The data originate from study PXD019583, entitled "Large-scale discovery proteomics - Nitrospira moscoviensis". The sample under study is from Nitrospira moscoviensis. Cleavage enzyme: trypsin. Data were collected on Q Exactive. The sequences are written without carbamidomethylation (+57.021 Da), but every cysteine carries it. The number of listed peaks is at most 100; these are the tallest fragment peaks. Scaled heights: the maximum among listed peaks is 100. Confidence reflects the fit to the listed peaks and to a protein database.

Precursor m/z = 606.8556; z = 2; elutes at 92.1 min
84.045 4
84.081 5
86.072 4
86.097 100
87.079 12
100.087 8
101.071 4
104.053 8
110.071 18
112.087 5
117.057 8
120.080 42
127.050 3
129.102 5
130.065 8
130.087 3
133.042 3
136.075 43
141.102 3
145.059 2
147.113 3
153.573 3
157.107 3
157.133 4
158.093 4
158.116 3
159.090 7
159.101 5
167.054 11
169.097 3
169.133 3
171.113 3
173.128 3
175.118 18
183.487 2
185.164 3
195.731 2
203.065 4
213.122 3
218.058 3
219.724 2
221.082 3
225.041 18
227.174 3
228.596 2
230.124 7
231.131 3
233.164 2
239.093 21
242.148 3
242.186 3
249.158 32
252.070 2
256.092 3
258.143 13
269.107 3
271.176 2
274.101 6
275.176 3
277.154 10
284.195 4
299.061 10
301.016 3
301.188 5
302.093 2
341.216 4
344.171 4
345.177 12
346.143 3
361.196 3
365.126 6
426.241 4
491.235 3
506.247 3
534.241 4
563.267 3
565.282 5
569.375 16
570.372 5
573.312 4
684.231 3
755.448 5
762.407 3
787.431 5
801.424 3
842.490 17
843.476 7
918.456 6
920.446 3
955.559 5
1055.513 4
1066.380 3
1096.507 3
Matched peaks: 175.118 (y1); 569.375 (y5); 755.448 (y6); 842.490 (y7); 955.559 (y8); 145.059 (b2); 258.143 (b3); 157.107 (y1-H2O); 158.093 (y1-NH3); 271.176 (y2-NH3); 127.050 (b2-H2O); 284.195 (internal GLL); 86.097 (imm L/I); 112.087 (imm R-NH3); 159.090 (imm W)
Candidates: {"SGLLSWPALLR": "99%"}
Mods: none
Calculated monoisotopic mass: 1211.7026 Da
Precursor mass error: -4.9 ppm
Backbone bonds with an ion: 6 of 10
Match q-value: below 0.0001
Protein match: Coproporphyrinogen III oxidase (hemY, A0A0K2G9A8)
Position in protein: 125-135
Species: Nitrospira moscoviensis
Precursor neutral mass: 1211.697 Da